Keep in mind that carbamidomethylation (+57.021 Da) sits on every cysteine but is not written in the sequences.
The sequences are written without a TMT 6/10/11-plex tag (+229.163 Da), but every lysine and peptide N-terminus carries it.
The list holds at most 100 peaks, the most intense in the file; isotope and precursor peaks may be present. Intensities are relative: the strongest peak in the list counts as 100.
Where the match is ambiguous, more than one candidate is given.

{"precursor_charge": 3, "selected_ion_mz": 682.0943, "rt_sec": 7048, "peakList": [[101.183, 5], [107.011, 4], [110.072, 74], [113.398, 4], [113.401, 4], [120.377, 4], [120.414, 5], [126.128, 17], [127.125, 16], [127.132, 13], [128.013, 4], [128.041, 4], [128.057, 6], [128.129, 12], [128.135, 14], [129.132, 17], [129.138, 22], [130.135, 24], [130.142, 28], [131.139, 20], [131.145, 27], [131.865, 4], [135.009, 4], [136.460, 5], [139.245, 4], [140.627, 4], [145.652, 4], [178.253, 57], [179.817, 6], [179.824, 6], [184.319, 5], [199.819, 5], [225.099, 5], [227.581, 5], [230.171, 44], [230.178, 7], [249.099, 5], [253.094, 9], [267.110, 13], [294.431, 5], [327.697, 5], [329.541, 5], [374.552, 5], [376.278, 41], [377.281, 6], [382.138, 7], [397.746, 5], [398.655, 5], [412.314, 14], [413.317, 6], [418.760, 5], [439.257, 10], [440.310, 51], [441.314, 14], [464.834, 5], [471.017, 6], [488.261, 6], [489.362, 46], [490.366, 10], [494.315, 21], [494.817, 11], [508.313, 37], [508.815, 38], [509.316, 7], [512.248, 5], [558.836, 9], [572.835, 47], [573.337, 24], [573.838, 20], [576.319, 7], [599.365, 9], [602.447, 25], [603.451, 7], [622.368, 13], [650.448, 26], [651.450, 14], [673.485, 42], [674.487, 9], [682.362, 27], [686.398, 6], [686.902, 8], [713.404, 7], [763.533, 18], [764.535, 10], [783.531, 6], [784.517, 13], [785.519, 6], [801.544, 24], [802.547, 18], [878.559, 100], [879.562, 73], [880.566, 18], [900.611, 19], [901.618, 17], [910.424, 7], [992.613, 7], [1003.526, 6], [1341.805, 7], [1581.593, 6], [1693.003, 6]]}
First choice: PIPLLDHEVQAILK (confidence 0.99)
Mods: only the fixed ones
Bonds covered: 11 of 13
Protein match: Transcription termination/antitermination protein NusG (nusG, B8G1U9)
Taxon: Desulfitobacterium hafniense
Order not fixed by the main ion series: P1-I2, P3-L4
Explained peaks: 110.072 imm. H, 126.128 reporter, 127.125 reporter, 127.132 reporter, 128.129 reporter, 128.135 reporter, 129.132 reporter, 129.138 reporter, 130.135 reporter, 130.142 reporter, 131.139 reporter, 131.145 reporter, 225.099 int DH-CO, 230.171 cleaved tag, 249.099 int HE-H2O, 253.094 int DH, 267.110 int HE, 376.278 y(1), 377.281 y(1) isotope, 382.138 int DHE, 412.314 a(2), 413.317 a(2) isotope, 439.257 int PLLD, 440.310 b(2), 441.314 b(2) isotope, 489.362 y(2), 490.366 y(2) isotope, 508.313 b(7)++, 508.815 b(7)++ isotope, 509.316 b(7)++ 2nd isotope, 572.835 b(8)++, 573.337 b(8)++ isotope, 573.838 b(8)++ 2nd isotope, 576.319 int PLLDH, 602.447 y(3), 603.451 y(3) isotope, 622.368 b(9)++, 650.448 b(4), 651.450 b(4) isotope, 673.485 y(4), 674.487 y(4) isotope, 686.398 b(10)++, 686.902 b(10)++ isotope, 713.404 b(11)-NH3++, 763.533 b(5), 764.535 b(5) isotope, 784.517 y(5)-NH3, 785.519 y(5)-NH3 isotope, 801.544 y(5), 802.547 y(5) isotope, 878.559 b(6), 879.562 b(6) isotope, 880.566 b(6) 2nd isotope, 900.611 y(6), 901.618 y(6) isotope

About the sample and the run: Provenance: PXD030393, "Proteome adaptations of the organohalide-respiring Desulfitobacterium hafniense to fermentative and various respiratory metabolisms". Derived from Desulfitobacterium hafniense DCB-2. Recorded for this sample: strain: DCB-2; material: cells; extract: OFF-Gel peptide fraction; fraction: 05. Enzyme: trypsin. The peptide ions were fragmented by HCD; the mass spectrometer was Orbitrap Fusion Lumos.